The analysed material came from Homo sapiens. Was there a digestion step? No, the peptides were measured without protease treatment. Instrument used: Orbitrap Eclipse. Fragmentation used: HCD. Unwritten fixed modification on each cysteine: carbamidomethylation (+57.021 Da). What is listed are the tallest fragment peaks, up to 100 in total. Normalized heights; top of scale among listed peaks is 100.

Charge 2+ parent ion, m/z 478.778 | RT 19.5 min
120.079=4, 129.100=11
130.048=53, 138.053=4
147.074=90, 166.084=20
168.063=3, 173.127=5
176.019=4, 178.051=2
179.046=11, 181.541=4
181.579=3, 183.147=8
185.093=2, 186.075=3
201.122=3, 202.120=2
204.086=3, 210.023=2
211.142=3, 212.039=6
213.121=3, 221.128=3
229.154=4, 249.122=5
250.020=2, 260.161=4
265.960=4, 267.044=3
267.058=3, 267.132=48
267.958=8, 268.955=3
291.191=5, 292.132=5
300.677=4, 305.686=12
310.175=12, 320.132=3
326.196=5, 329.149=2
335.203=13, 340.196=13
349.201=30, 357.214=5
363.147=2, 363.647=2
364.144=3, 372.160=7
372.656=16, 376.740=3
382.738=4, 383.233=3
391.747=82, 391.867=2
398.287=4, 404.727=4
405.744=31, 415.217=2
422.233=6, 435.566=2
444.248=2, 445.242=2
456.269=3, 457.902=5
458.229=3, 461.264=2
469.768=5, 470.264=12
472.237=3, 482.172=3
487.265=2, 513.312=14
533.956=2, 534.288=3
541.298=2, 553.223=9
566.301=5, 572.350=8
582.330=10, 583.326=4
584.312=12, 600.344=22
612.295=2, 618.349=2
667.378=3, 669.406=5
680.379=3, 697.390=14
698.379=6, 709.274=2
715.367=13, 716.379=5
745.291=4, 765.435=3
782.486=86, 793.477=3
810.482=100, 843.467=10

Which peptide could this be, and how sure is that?
IKRDSPIQ 0.99

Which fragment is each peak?
y1 at 147.074, y2 at 260.161, y3 at 357.214, y4 at 444.248, y6 at 715.367, y7 at 843.467, y7^2 at 422.233, b3 at 398.287, b4 at 513.312, b5 at 600.344, b5^2 at 300.677, b6 at 697.390, b6^2 at 349.201, b7 at 810.482, b7^2 at 405.744, y1-NH3 at 130.048, b5-H2O at 582.330, b5-NH3 at 583.326, b6-NH3 at 680.379, b6-H2O^2 at 340.196, a5 at 572.350, a6 at 669.406, a7 at 782.486, parent-H2O^2 at 469.768, parent-NH3^2 at 470.264, PI-CO internal at 183.147, SP internal at 185.093, PI internal at 211.142

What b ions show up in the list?
b3, b4, b5, b6 and b7.

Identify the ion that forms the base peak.
It is b7 at m/z 810.482: the first 7 residues (IKRDSPI), charge 1+.